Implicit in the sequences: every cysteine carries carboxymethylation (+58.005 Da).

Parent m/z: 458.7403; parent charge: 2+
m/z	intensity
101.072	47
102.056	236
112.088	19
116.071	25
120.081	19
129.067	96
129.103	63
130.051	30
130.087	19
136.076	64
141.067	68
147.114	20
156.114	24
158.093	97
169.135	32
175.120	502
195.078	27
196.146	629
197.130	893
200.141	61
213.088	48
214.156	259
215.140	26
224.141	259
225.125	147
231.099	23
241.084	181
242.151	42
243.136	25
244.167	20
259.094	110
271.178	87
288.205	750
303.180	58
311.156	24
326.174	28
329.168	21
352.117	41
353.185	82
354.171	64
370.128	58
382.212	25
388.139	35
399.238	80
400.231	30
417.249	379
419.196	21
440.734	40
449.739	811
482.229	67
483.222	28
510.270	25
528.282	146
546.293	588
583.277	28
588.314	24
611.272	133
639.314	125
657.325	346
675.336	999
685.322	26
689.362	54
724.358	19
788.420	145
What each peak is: y5+ 675.336 | p-H2O++ 449.739 | y2+ 288.205 | y4+ 546.293 | y1+ 175.120 | y3+ 417.249 | y5-H2O+ 657.325 | b2-H2O+ 224.141 | a2+ 214.156 | Imm-E 102.056 | int EE-H2O 241.084 | b2-NH3+ 225.125 | y4-H2O+ 528.282 | y6+ 788.420 | b5-H2O+ 611.272 | int EE 259.094 | y1-NH3+ 158.093 | y2-NH3+ 271.178 | b3-H2O+ 353.185 | y3-H2O+ 399.238 | b4-H2O+ 482.229 | b3-NH3+ 354.171 | int EEE-H2O 370.128 | a1+ 101.072 | b2+ 242.151 | int EEE 388.139 | int LE-CO 215.140 | int LE 243.136 | int EE-CO 231.099 | y5-H2O++ 329.168 | b6-H2O+ 724.358 | Imm-R-NH3 112.088
Candidate peptides:
1. QLEEELR (prob. 85%)
Formula: C38H65N11O15
Error: -0.1 ppm
Intensity explained: 71%

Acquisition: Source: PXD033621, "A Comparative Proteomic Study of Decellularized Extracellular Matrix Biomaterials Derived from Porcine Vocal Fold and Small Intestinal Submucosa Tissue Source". The origin of the sample is Sus scrofa. Sample details: material: vocal fold; treatment: decellularized. The digest was prepared with trypsin. Instrument | Orbitrap Fusion.